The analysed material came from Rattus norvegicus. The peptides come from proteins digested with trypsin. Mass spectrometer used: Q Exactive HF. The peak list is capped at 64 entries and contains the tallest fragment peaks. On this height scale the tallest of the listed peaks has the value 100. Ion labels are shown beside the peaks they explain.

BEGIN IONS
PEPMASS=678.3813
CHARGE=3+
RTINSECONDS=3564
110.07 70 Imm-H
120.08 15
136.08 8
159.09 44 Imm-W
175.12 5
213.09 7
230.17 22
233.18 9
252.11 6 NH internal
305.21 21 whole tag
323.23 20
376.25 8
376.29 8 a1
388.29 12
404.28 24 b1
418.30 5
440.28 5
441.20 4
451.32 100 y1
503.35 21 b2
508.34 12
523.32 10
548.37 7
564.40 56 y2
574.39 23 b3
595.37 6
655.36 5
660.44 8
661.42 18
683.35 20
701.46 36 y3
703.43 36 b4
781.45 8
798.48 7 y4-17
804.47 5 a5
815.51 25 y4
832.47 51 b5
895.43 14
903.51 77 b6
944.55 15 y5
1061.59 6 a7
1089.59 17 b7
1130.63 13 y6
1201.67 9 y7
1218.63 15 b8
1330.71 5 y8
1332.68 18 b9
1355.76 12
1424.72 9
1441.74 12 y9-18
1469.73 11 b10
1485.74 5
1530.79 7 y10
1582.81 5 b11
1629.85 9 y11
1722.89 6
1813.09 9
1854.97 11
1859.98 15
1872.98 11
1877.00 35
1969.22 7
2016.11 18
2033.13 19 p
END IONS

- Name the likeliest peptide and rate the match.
  1) [+304.2071]-VVAEEAWENHLK[+304.2071] (0.99)

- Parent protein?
  Ubiquitin carboxyl-terminal hydrolase 15 (Usp15, Q9R085), residues 388 to 399.

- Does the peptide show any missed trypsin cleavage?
  None were missed.

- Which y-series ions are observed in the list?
  y1, y2, y3, y4, y5, y6, y7, y8, y10 and y11.